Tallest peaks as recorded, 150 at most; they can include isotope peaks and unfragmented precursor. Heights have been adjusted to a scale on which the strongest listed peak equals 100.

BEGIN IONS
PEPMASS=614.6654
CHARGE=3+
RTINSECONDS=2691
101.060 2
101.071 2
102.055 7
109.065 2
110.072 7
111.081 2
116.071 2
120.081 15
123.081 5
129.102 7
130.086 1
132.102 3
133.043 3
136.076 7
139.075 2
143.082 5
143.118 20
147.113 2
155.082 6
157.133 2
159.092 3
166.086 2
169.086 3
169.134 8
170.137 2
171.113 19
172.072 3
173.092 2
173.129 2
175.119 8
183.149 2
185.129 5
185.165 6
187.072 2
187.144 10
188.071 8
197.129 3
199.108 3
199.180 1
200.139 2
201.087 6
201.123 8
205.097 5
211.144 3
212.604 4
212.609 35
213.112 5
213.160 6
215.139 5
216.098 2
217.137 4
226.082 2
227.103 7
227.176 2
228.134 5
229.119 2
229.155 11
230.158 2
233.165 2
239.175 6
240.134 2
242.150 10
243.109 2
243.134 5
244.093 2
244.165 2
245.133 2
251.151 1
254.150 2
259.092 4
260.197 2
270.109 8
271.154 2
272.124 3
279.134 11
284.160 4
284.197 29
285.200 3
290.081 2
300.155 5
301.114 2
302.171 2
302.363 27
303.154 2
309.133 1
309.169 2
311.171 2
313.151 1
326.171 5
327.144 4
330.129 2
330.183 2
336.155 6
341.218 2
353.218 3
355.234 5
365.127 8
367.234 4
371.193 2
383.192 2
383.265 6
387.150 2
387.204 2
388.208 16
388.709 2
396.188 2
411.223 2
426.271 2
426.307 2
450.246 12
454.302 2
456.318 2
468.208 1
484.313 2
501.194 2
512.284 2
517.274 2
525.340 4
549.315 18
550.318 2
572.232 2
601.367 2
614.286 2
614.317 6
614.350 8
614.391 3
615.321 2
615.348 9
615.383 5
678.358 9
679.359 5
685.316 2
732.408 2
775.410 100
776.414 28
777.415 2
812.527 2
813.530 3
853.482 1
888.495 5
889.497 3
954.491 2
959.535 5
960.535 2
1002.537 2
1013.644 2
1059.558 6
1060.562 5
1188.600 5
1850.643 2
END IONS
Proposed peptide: GLLVAAEEGNLPEVFQR [near certain]
Mods: none
Error: +3.3 ppm
Explained intensity: 54%
Cleavages seen: 14 of 16
Residues the ladder does not order: G1-L2, F15-Q16
Fragment ions: 175.119: y1; 450.246: y3; 549.315: y4; 678.358: y5; 775.410: y6; 388.208: y6^2+; 888.495: y7; 1002.537: y8; 1059.558: y9; 1188.600: y10; 171.113: b2; 284.197: b3; 383.265: b4; 454.302: b5; 525.340: b6; 954.491: b10; 143.118: a2; 426.307: a5; 143.082: int. AA; 172.072: int. GN; 173.092: int. AE-CO; 183.149: int. LP-CO; 185.165: int. LV-CO; 187.072: int. EG; 199.108: int. PE-CO; 199.180: int. LL-CO; 200.139: int. NL-CO; 201.087: int. AE; 201.123: int. EV-CO; 211.144: int. LP; 213.160: int. LV; 227.103: int. PE; 227.176: int. LL; 228.134: int. NL; 229.119: int. EV; 242.150: int. VAA; 259.092: int. EE; 272.124: int. AAE; 301.114: int. EGN; 326.171: int. PEV; 330.129: int. AEE; 355.234: int. LVAA; 371.193: int. VAAE; 387.150: int. AEEG; 101.071: imm. Q; 102.055: imm. E; 120.081: imm. F; 285.200: b3 13C; 388.709: y6^2+ 13C; 550.318: y4 13C; 679.359: y5 13C; 776.414: y6 13C; 777.415: y6 13C2; 889.497: y7 13C; 1060.562: y9 13C

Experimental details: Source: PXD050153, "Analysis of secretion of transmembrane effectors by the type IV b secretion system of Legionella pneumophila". Species: Legionella pneumophila. Sucrose gradient membrane fractionation into 12 fractions, optional 8 M urea extraction, SDS-PAGE, in-gel trypsin/chymotrypsin digestion; Easy-nLC 1200 reversed phase 57 or 87 min gradient, Q Exactive HF data-dependent HCD. Protein digestion was performed with trypsin. Fragmentation type: HCD.